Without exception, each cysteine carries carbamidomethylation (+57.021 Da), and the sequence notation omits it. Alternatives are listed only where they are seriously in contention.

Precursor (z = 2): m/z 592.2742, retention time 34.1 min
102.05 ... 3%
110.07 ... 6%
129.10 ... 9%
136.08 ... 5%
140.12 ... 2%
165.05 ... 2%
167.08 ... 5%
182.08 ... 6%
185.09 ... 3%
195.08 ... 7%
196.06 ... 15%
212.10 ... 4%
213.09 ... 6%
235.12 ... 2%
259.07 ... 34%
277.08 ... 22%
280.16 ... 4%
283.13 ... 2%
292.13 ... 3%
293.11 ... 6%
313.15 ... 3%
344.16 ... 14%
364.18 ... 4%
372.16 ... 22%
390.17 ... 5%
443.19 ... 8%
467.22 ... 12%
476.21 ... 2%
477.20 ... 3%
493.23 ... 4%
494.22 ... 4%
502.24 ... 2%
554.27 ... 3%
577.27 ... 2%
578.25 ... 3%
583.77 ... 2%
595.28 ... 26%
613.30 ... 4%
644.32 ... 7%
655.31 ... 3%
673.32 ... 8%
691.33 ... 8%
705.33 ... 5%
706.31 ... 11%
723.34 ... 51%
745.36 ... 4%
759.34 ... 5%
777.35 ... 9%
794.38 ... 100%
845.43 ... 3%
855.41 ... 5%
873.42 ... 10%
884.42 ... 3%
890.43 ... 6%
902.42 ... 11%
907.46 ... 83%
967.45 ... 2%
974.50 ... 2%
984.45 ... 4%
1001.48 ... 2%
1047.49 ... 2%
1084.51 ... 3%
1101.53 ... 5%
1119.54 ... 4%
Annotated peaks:
- a1, 102.05
- immonium Y, 136.08
- y1, 182.08
- b2-CH4SO, 213.09
- b2-H2O, 259.07
- b2, 277.08
- y2-H2O, 293.11
- b3-H2O, 372.16
- b3, 390.17
- b4-H2O, 443.19
- y3, 467.22
- y4-H2O, 577.27
- y4-NH3, 578.25
- y4, 595.28
- y5-H2O, 705.33
- y5-NH3, 706.31
- y5, 723.34
- y6-NH3, 777.35
- y6, 794.38
- a7, 845.43
- b7-H2O, 855.41
- b7, 873.42
- y7-NH3, 890.43
- y7, 907.46
- b8-H2O, 984.45
Best hit: EM[+15.9949]IAQQREY [0.99]
Modifications: oxidation on M2; Molecular formula: C49H78N14O18S; Share of listed intensity explained: 71%; Bonds covered: 7 of 8; Observed mass: 1182.534 Da
Likely interfering peptide: HPFHATPNTY (2+), giving b2 235.12, y2 283.13, y4 494.22, b6 691.33, b8 902.42, y9 1047.49

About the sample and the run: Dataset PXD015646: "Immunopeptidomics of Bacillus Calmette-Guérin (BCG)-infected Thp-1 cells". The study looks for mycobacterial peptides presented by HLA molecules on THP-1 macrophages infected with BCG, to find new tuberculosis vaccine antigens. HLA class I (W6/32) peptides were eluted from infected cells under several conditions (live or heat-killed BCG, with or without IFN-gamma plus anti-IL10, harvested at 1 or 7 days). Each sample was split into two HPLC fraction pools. Sample details: organism: Homo sapiens infected with Mycobacterium bovis BCG; strain: THP-1; material: macrophage-like cells (PMA-differentiated); treatment: infection with BCG-GFP; extract: HLA class I-bound peptides (W6/32 immunoprecipitation); fraction: pooled even HPLC fractions. Protease: none. The experiment used Orbitrap Fusion Lumos as its mass spectrometer.